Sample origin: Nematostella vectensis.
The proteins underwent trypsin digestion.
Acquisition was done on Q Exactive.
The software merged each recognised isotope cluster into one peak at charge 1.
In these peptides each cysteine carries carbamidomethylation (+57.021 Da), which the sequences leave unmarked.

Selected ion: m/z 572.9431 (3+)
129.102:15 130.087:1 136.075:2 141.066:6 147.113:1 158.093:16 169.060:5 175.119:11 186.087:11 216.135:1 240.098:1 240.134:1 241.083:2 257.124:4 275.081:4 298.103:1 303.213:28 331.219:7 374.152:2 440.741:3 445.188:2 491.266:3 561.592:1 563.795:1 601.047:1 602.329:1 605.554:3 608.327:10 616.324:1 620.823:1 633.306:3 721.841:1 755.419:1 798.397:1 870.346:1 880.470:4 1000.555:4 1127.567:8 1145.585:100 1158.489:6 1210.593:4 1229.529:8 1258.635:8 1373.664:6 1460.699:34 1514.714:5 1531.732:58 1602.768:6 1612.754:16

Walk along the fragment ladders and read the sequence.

At charge 3+, a precursor m/z of 572.9431 gives a neutral mass of 1715.807 Da.

The y series is read from the C-terminus and starts from water plus a proton (19.018):
y1 175.119: +156.101 = R
y2 303.213: +128.094 = K
y ion 602.329: +299.116 = an unassigned stretch
y ion 1000.555: +398.226 = an unassigned stretch
y ion 1258.635: +258.080 = perhaps E + E
y ion 1373.664: +115.029 = D
y ion 1460.699: +87.035 = S
y ion 1531.732: +71.033 = A
y ion 1602.768: +71.036 = A
Going from the last y ion to the whole peptide (MH+): 114.05 = N

For the b series, read from the N-terminus and start from a proton (1.007):
b2 186.087: +185.080 = a gap that may be A + N, or G + Q (this step gives no order)
b3 257.124: +71.037 = A

What the steps support is NAASD[258.080 Da][398.226 Da][299.116 Da]KR; they leave the rest open.

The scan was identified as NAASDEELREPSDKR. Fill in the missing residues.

Gap 258.080 -> EE (258.085)
Gap 398.226 -> LRE (398.228)
Gap 299.116 -> PSD (299.112)
The peptide's calculated mass is 1715.807 Da.

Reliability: 0.99
Annotated peaks: 1531.73 is y13, 1460.70 is y12, 303.21 is y2, 158.09 is a2, 175.12 is y1, 186.09 is b2, 1258.64 is y10, 1602.77 is y14, 1373.66 is y11, 169.06 is b2-NH3, 1514.71 is y13-NH3, 257.12 is b3, 1000.56 is y8, 602.33 is y5, 721.84 is y12-H2O(2+), 620.82 is y10-H2O(2+), 240.10 is b3-NH3